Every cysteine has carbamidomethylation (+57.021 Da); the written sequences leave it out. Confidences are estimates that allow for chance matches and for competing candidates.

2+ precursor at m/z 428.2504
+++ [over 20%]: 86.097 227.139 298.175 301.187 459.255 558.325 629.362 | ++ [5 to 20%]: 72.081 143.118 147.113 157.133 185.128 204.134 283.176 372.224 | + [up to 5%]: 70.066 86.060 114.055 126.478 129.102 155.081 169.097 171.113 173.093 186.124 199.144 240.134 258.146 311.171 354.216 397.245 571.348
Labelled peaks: 147.113 [y1+], 204.134 [y2+], 301.187 [y3+], 372.224 [y4+], 459.255 [y5+], 558.325 [y6+], 629.362 [y7+], 114.055 [b1+], 227.139 [b2+], 298.175 [b3+], 397.245 [b4+], 129.102 [y1-H2O+], 186.124 [y2-H2O+], 283.176 [y3-H2O+], 354.216 [y4-H2O+], 86.060 [a1+], 199.144 [a2+], 143.118 [int AV-CO], 155.081 [int PG], 157.133 [int LA-CO], 169.097 [int AP], 171.113 [int AV], 185.128 [int LA], 240.134 [int AVS-H2O], 258.146 [int AVS], 70.066 [imm. P], 72.081 [imm. V], 86.097 [imm. L/I]
Hits:
1. [Acetyl]-ALAVSAPGK [99%]
Mods: acetylation on the N-terminus
Theoretical neutral mass: 854.4862 Da
Explained intensity: 99%
Bonds covered: 8 of 8
Protein match: Phosphomevalonate kinase (SMACR_03756, A0A8S8ZFP9)
Residues: 2-10

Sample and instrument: Source species: Sordaria macrospora. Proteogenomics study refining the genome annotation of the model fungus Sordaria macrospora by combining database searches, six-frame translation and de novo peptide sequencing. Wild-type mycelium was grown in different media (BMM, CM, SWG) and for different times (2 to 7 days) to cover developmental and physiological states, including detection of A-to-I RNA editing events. Experimental condition: strain: R19027 (wild type); genotype: wild type; genome: PRJNA391581; material: mycelium; time: 7 days; medium: BMM liquid medium; method: trypsin digestion, pH 8. Protease: trypsin.